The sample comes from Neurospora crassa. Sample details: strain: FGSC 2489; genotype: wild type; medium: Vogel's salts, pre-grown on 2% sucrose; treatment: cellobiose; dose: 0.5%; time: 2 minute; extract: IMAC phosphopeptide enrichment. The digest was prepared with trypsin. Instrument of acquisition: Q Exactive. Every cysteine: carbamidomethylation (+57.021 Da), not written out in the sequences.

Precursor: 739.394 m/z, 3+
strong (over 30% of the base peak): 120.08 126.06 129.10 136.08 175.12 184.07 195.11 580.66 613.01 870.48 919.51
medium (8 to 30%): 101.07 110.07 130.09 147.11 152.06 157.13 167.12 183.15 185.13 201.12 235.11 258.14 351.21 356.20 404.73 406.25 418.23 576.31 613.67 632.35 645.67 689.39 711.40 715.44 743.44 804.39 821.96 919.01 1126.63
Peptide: LAPPPPRPPS[Phospho]PPKDLPGFQK - 0.90
Modifications: phosphorylation on S10; Theoretical neutral mass: 2215.1555 Da; Matched intensity: 46%; Protein: Uncharacterized protein (NCU09030, Q7S2U5); Position in protein: 805-824; Taxon: Neurospora crassa; Neutral mass: 2215.160 Da
Peak assignments: imm(Q) (101.07); imm(F) (120.08); y1-H2O (129.10); y1-NH3 (130.09); y1 (147.11); a2 (157.13); b2-H2O (167.12); b2 (185.13); y2-NH3 (258.14); internal PPR (351.21); y5 (576.31); y17+++ (645.67); y6 (689.39); y15-H3PO4++ (821.96); y16-H3PO4++ (870.48); y17-H3PO4++ (919.01); y17-H3PO4++ M+1 (919.51); y10 (1126.63)